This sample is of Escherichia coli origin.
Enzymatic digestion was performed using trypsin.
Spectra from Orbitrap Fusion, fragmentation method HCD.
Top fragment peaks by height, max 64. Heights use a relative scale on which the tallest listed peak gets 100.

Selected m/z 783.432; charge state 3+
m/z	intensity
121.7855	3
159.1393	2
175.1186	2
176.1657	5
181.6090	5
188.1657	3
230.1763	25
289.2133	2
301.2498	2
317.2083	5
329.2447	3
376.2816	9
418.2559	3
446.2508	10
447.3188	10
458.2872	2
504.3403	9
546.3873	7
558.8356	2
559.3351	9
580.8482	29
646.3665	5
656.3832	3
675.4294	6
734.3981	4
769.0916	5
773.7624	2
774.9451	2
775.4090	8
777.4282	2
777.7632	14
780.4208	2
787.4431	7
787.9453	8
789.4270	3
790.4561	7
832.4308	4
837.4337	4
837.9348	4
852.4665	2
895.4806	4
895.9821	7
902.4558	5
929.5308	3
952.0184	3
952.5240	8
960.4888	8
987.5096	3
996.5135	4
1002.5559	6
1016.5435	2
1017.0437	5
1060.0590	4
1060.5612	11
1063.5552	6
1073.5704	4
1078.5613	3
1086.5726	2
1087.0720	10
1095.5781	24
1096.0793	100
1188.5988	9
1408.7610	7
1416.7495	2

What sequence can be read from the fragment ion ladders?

For the precursor at m/z 783.432 in charge state 3+, the neutral mass is 2347.274 Da.

Start at 19.018 (water plus a proton) and follow the y series from the C-terminus:
y1 376.2816: +357.2638 = K(+229.16)
y2 447.3188: +71.0372 = A
y3 546.3873: +99.0685 = V
y4 675.4294: +129.0421 = E
y5 790.4561: +115.0267 = D
Final y -> MH+: 1557.83 = a gap, left open

b series from the N-terminal end, starting value H+ (1.007):
b1 317.2083: +316.2010 = S with the terminal +229.16
b2 446.2508: +129.0425 = E
b3 559.3351: +113.0843 = L/I
b4 646.3665: +87.0314 = S
b5 775.4090: +129.0425 = E
b6 832.4308: +57.0218 = G
b7 960.4888: +128.0580 = Q
b8 1073.5704: +113.0816 = L/I
b9 1188.5988: +115.0284 = D

Given the precursor mass, the b ion at 1188.5988 and the y ion at 790.4561 break bonds that are 370.23 apart: a gap, left open

From these steps alone: (tmt)-SELSEGQLD[370.23 Da]DEVAK(tmt). Any L could be I.

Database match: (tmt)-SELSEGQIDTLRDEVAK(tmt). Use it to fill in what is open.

TLR weighs 370.233, for the gap of 370.23.
Whole peptide: calculated 2347.264 Da, measured 2347.274.

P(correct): 99%
Peak identities:
* 289.2133 = a1
* 317.2083 = b1
* 376.2816 = y1
* 418.2559 = a2
* 446.2508 = b2
* 447.3188 = y2
* 546.3873 = y3
* 559.3351 = b3
* 580.8482 = y8++
* 646.3665 = b4
* 675.4294 = y4
* 775.4090 = b5
* 777.4282 = parent-H2O+++
* 777.7632 = parent-NH3+++
* 787.4431 = y12++
* 787.9453 = y12++ 13C
* 790.4561 = y5
* 832.4308 = b6
* 837.4337 = b13++
* 837.9348 = b13++ 13C
* 895.4806 = y14++
* 895.9821 = y14++ 13C
* 929.5308 = y6-NH3
* 952.0184 = y15++
* 960.4888 = b7
* 1016.5435 = y16++
* 1073.5704 = b8
* 1188.5988 = b9